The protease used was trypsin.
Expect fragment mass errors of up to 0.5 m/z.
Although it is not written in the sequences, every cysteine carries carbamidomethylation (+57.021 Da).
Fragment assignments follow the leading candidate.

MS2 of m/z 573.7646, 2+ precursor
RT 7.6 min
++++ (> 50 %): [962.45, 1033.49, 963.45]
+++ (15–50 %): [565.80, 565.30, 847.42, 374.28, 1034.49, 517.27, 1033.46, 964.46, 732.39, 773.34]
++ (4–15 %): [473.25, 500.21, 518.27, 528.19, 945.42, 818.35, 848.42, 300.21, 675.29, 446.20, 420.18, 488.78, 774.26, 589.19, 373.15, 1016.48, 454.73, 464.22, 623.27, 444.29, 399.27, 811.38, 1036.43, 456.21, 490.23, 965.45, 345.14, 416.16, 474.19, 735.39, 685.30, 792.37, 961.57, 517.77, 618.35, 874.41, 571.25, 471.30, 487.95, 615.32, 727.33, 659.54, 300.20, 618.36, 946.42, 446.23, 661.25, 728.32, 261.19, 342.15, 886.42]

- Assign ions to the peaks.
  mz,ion
261.19,y2 +NK
374.28,y3 +L
618.35,y5 +ED
732.39,y6 +N
847.42,y7 +D
962.45,y8 +D
1033.49,y9 +A
517.27,y9++
300.21,b3 +IAD
773.34,b7
886.42,b8 +L
471.30,y4-H2O
945.42,y8-NH3
1016.48,y9-NH3
848.42,y7 iso1
946.42,y8-NH3 iso1
963.45,y8 iso1
1034.49,y9 iso1

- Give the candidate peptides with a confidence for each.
  IADDNEDLNK
Confidence in the match: 99%

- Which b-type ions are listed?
  b3, b7 and b8.

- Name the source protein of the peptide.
  Probable intramembrane protease YKL100C (YKL100C, P34248), residues 237 to 246.

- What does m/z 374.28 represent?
  The ion observed at m/z 374.28 is y3. It represents the last 3 residues (LNK), charge 1+.

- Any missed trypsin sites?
  The peptide contains none.